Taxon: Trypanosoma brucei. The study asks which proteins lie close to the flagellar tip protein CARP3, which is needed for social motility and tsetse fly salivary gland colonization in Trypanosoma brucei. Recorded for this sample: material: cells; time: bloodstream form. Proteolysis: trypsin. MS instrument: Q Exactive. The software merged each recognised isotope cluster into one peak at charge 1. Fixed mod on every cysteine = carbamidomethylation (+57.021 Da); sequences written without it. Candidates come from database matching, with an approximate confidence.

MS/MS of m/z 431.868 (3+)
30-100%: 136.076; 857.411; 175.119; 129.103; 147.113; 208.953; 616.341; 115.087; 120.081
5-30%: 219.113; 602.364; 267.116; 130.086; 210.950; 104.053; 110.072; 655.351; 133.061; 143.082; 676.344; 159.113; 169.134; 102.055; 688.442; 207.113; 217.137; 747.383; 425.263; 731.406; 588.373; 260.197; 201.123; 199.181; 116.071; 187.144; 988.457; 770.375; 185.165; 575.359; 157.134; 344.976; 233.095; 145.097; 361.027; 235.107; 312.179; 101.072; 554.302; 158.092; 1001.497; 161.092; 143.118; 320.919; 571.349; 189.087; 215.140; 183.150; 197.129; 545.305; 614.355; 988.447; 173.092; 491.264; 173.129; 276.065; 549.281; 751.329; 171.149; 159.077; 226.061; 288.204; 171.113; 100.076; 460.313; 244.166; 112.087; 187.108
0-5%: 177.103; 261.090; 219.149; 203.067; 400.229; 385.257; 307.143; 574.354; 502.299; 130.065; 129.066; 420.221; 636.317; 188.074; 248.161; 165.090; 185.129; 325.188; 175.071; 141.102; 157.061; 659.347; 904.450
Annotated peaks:
- y1, 175.12
- y2, 312.18
- y3, 425.26
- y4, 554.30
- y5, 655.35
- y6, 770.38
- y7, 857.41
- y8, 988.45
- b2, 143.08
- y1-NH3, 158.09
- a2, 115.09
- immonium E, 102.06
- immonium M, 104.05
- immonium H, 110.07
- immonium R-NH3, 112.09
- immonium Y, 136.08
Match: AAYMSDTELHR - confident
Modifications: none
Molecular formula: C54H84N16O19S
Matched intensity: 31%
Bonds covered: 9 of 10
From protein: Proteasome subunit alpha type-7 (PSA4, Q9NDA2)
Order not shown by the fragments: none